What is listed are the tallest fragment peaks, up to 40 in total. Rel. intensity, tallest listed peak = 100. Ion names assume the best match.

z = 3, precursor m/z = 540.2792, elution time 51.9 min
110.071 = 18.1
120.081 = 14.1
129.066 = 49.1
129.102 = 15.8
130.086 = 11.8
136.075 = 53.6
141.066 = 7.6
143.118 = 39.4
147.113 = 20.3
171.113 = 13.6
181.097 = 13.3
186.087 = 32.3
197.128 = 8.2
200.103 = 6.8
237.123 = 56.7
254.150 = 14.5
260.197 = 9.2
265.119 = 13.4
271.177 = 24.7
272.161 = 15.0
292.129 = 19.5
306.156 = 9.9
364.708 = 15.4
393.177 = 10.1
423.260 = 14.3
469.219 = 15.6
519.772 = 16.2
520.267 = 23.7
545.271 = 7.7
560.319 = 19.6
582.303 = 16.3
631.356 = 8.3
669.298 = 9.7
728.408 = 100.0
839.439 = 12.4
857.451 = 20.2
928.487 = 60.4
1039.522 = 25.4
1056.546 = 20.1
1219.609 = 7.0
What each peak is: y1 147.113, y2 260.197, y3 423.260, y4 560.319, y5 631.356, y6 728.408, y6(2+) 364.708, y7 857.451, y8 928.487, y9 1056.546, y10 1219.609, b2 129.066, b3 186.087, y1-H2O 129.102, y1-NH3 130.086, y7-H2O 839.439, y9-NH3 1039.522, y9-H2O(2+) 519.772, y9-NH3(2+) 520.267, b6-H2O 545.271, int. GL-CO 143.118, int. GL 171.113, int. QA 200.103, int. TY-CO 237.123, int. GLT-H2O 254.150, int. TY 265.119, int. GLT 272.161, int. YQ 292.129, int. PAH 306.156, int. TYQ 393.177, int. PAHY 469.219, int. PAHYL 582.303, imm(H) 110.071, imm(Y) 136.075
Peptide: GAGLTYQAEPAHYLK [likely] / GAGITYQAEPAHYLK [long shot]
Neutral mass: 1617.816 Da

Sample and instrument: Protein cleavage by trypsin. Data were collected with HCD fragmentation on Orbitrap Exploris 480.